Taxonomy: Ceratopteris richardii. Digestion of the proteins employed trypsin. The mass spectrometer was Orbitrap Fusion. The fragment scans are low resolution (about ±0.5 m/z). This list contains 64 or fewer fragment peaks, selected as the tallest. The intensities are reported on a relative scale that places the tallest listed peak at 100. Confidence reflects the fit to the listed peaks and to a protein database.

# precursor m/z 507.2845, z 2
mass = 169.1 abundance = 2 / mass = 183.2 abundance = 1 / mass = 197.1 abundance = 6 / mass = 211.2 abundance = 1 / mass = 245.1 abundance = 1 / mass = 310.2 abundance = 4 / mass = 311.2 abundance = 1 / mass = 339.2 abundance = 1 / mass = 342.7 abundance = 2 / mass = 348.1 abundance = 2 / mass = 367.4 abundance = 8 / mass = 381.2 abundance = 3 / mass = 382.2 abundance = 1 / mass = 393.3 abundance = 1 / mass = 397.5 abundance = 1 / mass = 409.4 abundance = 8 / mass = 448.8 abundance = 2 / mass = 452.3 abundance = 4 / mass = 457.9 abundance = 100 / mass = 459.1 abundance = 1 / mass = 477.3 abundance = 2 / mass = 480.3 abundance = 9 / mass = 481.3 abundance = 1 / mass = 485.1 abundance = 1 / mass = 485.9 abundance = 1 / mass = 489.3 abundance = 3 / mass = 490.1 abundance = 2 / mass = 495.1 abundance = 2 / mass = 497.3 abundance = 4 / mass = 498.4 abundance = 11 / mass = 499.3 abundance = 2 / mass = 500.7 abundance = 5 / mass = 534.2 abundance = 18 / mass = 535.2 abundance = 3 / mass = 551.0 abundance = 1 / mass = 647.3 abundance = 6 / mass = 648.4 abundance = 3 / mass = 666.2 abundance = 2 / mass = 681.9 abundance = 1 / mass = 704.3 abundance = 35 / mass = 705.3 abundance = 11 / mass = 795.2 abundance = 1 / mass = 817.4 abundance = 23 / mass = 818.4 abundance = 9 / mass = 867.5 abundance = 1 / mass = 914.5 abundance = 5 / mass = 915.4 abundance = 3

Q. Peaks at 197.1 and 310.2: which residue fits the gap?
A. The two peaks differ by 113.1; this matches leucine or isoleucine (L/I), residue mass 113.1.

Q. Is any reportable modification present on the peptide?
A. Modifications to report: none.

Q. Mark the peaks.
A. {"y5": 534.2, "y6": 647.3, "y7": 704.3, "y8": 817.4, "y8(2+)": 409.4, "y9": 914.5, "y9(2+)": 457.9, "b2": 197.1, "b3": 310.2, "b4": 367.4, "b5": 480.3, "a2": 169.1, "a5": 452.3, "prec-H2O(2+)": 498.4, "b5+i": 481.3, "y5+i": 535.2, "y7+i": 705.3, "y8+i": 818.4, "y9+i": 915.4}

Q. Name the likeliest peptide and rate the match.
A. VPIGIGENSK
Chance of being right: 99%
Could also be: none

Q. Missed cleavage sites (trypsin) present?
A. None.

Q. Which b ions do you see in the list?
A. b2, b3, b4 and b5.

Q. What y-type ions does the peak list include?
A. y5, y6, y7, y8 and y9.